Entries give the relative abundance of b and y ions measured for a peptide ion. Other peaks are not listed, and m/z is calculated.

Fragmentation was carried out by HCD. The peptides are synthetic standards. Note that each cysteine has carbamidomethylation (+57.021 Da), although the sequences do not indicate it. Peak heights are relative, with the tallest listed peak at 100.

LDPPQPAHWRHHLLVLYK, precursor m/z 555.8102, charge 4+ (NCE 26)
147.11 (rel. int. 2) (y1)
229.12 (rel. int. 15) (b2)
310.18 (rel. int. 2) (y2)
632.36 (rel. int. 17) (y15³⁺)
635.41 (rel. int. 2) (y5)
664.71 (rel. int. 100) (y16³⁺)
682.90 (rel. int. 2) (y10²⁺)
703.05 (rel. int. 3) (y17³⁺)
835.48 (rel. int. 8) (y13²⁺)
948.03 (rel. int. 3) (y15²⁺)

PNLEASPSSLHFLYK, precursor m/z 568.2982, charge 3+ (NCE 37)
147.11 (rel. int. 34) (y1)
212.10 (rel. int. 100) (b2)
310.18 (rel. int. 39) (y2)
325.19 (rel. int. 32) (b3)
423.26 (rel. int. 22) (y3)
454.23 (rel. int. 15) (b4)
525.27 (rel. int. 6) (b5)
546.30 (rel. int. 36) (y9²⁺)
567.28 (rel. int. 7) (b11²⁺)
570.33 (rel. int. 39) (y4)
612.30 (rel. int. 19) (b6)
707.39 (rel. int. 31) (y5)
820.47 (rel. int. 14) (y6)
907.50 (rel. int. 24) (y7)
994.54 (rel. int. 27) (y8)
996.50 (rel. int. 4) (b10)
1091.59 (rel. int. 34) (y9)
1178.62 (rel. int. 7) (y10)
1249.66 (rel. int. 4) (y11)

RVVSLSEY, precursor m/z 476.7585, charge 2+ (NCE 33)
182.08 (rel. int. 100) (y1)
256.18 (rel. int. 3) (b2)
311.12 (rel. int. 2) (y2)
321.70 (rel. int. 1) (b6²⁺)
355.25 (rel. int. 12) (b3)
398.16 (rel. int. 1) (y3)
442.28 (rel. int. 30) (b4)
555.36 (rel. int. 41) (b5)
642.39 (rel. int. 45) (b6)
771.44 (rel. int. 75) (b7)